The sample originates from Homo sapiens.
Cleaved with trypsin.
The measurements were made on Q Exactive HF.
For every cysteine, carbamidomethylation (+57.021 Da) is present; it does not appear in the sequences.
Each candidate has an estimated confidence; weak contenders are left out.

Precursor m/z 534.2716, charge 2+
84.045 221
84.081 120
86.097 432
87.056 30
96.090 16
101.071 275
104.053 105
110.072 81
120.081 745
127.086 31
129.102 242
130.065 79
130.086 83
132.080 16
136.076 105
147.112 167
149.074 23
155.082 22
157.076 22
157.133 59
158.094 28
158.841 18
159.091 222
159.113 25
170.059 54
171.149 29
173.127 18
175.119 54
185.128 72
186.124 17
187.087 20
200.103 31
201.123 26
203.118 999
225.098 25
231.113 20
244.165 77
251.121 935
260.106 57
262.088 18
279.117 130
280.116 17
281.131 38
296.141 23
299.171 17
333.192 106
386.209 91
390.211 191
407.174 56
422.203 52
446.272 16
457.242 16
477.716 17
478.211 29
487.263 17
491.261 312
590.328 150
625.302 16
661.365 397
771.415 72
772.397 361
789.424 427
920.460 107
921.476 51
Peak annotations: 251.12 a2; 120.08 imm(F); 789.42 y7; 661.37 y6; 772.40 y7-NH3; 491.26 y4; 101.07 imm(Q); 129.10 y1-H2O; 159.09 imm(W); 84.05 imm(Q-NH3); 390.21 y3; 147.11 y1; 590.33 y5; 279.12 b2; 84.08 imm(K-NH3); 920.46 y8; 333.19 y2; 104.05 imm(M); 386.21 y7-H2O++; 130.09 y1-NH3; 771.42 y7-H2O; 260.11 int. MQ; 407.17 b3; 200.10 int. QA; 478.21 b4; 201.12 int. VT; 173.13 int. VT-CO; 299.17 int. QAV
Rank 1: FMQAVTGWK 0.99
Mass error: +1.6 ppm
Backbone bonds with an ion: 8 of 8
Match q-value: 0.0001
Protein: Angiotensinogen (AGT, P01019)
Protein positions: 245-253
Order not shown by the fragments: none